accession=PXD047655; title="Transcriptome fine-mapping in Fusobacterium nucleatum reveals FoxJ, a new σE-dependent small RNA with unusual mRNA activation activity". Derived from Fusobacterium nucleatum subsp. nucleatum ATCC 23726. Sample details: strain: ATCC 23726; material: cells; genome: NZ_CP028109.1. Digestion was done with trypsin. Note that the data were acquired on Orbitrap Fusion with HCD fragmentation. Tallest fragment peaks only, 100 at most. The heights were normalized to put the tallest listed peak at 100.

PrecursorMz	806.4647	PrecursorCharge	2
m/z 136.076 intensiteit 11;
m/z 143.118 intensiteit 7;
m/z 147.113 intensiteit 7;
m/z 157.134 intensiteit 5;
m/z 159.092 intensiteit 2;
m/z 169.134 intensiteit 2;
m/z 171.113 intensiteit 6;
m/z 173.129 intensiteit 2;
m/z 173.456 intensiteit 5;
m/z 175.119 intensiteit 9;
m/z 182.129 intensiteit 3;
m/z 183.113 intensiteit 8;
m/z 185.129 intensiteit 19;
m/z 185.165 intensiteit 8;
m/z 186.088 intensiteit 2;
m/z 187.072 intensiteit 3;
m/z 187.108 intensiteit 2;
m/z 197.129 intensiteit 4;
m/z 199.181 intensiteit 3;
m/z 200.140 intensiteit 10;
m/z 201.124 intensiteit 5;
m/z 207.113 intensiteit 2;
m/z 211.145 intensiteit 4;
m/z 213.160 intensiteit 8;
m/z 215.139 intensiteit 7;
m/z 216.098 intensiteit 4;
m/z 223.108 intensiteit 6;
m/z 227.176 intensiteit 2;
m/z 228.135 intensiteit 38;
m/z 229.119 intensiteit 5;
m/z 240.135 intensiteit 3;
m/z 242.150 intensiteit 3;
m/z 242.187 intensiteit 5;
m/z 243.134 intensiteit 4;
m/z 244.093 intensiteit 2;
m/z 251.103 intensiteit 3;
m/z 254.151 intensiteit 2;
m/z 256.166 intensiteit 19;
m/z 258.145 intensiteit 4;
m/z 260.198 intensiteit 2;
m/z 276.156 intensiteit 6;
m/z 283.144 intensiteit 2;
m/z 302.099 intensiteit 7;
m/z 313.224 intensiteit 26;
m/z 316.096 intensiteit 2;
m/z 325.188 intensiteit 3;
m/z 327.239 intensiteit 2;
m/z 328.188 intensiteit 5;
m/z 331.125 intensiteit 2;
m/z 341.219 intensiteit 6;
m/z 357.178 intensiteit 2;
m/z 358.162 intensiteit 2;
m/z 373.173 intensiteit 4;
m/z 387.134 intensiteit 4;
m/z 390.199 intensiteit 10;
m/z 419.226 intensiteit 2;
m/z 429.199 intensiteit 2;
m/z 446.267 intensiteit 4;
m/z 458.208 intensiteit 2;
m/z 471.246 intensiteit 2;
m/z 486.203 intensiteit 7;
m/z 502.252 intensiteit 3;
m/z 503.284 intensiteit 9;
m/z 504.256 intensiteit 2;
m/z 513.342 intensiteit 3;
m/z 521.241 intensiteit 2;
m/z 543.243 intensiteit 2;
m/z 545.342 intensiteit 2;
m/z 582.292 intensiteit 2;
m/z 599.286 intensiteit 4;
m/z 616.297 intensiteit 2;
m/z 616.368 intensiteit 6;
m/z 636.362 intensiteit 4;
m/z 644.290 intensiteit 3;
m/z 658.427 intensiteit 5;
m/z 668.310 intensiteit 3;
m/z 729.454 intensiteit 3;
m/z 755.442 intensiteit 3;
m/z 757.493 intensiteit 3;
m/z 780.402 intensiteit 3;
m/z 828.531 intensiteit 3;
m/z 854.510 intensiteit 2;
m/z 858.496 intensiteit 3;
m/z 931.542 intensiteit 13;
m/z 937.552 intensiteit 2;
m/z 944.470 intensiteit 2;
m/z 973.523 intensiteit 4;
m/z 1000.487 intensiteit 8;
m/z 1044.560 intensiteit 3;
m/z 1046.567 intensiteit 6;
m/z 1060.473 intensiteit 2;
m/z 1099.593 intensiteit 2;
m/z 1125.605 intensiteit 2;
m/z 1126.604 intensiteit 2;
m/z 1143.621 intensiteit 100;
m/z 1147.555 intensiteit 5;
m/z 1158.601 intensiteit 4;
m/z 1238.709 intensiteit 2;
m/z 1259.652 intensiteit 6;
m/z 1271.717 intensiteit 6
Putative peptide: LGGLKPDCAVIVATVR (weak, 50%); LGGIKPDCAVIVATVR (weak, 50%)
Assignments for the leading candidate: a2 = 143.12 | b2 = 171.11 | y1 = 175.12 | a3 = 200.14 | b3 = 228.14 | a4 = 313.22 | PDC internal = 316.10 | b4 = 341.22 | PDCA internal = 387.13 | PDCAV internal = 486.20 | y5 = 545.34 | PDCAVI internal = 599.29 | y12(2+) = 636.36 | y6 = 658.43 | y7 = 757.49 | y8 = 828.53 | y9 = 931.54 | y10 = 1046.57 | y11-H2O = 1125.61 | y11-NH3 = 1126.60 | y11 = 1143.62 | y12 = 1271.72